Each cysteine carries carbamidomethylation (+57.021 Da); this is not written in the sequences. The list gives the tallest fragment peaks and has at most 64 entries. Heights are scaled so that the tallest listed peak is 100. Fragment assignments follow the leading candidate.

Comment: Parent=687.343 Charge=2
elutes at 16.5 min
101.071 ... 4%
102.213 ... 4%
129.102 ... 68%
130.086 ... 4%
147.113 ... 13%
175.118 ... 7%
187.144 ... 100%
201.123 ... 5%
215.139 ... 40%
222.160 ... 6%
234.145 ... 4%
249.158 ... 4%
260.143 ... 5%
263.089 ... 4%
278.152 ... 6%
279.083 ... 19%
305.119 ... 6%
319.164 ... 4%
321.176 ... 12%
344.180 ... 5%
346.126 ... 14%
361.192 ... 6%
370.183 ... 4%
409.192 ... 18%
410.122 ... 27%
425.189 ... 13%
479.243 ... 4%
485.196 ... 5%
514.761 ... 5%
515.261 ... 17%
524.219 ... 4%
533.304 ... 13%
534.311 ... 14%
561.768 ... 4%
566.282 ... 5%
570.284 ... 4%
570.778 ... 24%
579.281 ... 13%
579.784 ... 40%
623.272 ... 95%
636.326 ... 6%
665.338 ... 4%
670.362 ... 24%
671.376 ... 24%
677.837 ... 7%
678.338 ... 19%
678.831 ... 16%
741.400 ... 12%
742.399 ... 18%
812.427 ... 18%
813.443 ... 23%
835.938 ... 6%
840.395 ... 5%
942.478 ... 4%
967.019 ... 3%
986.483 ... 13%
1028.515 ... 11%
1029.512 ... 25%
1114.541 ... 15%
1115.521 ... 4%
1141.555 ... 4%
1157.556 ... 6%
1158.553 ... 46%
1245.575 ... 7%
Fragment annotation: 129.102 = y1-H2O; 570.778 = b11^2; 678.338 = parent-H2O^2; 812.427 = y8; 678.831 = parent-NH3^2; 1114.541 = y11; 986.483 = y10; 147.113 = y1; 321.176 = y3; 1245.575 = y12; 260.143 = b2; 566.282 = y6; 234.145 = y2; 101.071 = immonium Q; 561.768 = b11-H2O^2; 479.243 = y5; 130.086 = y1-NH3; 665.338 = y7
Call: KMQSSFVSSASSK - confident, 99%
Modified residues: none | Elemental formula: C57H96N16O21S | Matched intensity: 25% | Bonds covered: 10 of 12 | Taxon: Psylliodes chrysocephalus | Precursor neutral mass: 1372.671 Da

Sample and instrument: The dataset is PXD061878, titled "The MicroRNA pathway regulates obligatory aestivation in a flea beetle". Sample organism: Psylliodes chrysocephalus. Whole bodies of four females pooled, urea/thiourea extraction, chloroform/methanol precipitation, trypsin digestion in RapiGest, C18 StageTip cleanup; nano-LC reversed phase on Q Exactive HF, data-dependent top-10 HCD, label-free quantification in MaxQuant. Sample conditions: material: whole body, adult females (pool of 4). Cleavage enzyme: trypsin. MS/MS fragmentation: HCD.